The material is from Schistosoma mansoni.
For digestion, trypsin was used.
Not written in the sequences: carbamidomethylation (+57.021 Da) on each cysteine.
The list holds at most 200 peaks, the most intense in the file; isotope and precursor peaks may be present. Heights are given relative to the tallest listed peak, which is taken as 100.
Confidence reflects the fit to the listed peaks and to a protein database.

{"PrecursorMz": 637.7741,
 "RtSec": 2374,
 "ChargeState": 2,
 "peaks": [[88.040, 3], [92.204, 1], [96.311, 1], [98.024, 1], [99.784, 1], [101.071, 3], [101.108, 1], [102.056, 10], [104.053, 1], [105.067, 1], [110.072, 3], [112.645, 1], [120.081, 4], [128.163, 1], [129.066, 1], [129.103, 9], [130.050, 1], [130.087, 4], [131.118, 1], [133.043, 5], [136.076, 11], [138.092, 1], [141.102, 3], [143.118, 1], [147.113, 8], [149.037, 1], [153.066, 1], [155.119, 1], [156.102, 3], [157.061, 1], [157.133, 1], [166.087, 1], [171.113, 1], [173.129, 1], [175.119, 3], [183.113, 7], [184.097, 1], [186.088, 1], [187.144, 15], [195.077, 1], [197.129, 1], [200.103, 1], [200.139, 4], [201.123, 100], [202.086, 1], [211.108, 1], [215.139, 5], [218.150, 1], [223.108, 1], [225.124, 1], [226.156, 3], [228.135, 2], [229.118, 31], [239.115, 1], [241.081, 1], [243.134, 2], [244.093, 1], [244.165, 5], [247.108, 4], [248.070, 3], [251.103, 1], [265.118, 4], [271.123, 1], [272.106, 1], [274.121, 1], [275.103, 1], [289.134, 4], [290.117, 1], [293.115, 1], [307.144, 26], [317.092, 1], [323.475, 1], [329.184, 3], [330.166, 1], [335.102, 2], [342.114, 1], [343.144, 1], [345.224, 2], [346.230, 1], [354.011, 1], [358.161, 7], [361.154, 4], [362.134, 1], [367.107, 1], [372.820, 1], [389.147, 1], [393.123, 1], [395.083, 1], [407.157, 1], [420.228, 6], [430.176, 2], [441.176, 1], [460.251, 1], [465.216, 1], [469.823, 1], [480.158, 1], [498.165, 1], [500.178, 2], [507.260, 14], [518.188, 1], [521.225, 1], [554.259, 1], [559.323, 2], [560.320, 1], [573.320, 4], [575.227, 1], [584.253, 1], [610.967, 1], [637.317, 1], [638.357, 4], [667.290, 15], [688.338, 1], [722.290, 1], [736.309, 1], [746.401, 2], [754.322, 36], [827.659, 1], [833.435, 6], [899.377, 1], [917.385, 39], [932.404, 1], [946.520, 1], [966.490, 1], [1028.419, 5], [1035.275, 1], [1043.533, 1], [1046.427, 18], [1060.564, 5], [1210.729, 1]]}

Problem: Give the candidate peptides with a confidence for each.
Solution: DLEYSCSLCK
ID confidence: almost certain

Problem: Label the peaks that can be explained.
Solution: 201.123 is a2+ | 917.385 is y7+ | 754.322 is y6+ | 229.118 is b2+ | 307.144 is y2+ | 1046.427 is y8+ | 667.290 is y5+ | 507.260 is y4+ | 136.076 is imm. Y | 102.056 is imm. E | 129.103 is y1-H2O+ | 147.113 is y1+ | 358.161 is b3+ | 420.228 is y3+ | 1028.419 is y8-H2O+ | 215.139 is LE-CO internal | 133.043 is imm. C(cam) | 130.087 is y1-NH3+ | 265.118 is EY-CO internal | 361.154 is CSL internal | 289.134 is y2-H2O+ | 88.040 is a1+ | 248.070 is SC internal | 243.134 is LE internal | 335.102 is SCS internal | 343.144 is CSL-H2O internal | 736.309 is y6-H2O+ | 317.092 is SCS-H2O internal | 899.377 is y7-H2O+ | 101.108 is imm. K | 330.166 is a3+ | 251.103 is YS internal | 521.225 is b4+ | 211.108 is b2-H2O+ | 274.121 is LC internal | 290.117 is y2-NH3+ | 293.115 is EY internal | 275.103 is EY-H2O internal | 225.124 is LE-H2O internal | 498.165 is YSCS internal | 223.108 is YS-CO internal

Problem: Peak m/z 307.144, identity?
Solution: Peak m/z 307.144 -> y2+: the last 2 residues (CK), charge 1+.

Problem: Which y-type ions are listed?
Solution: y1, y2, y3, y4, y5, y6, y7 and y8.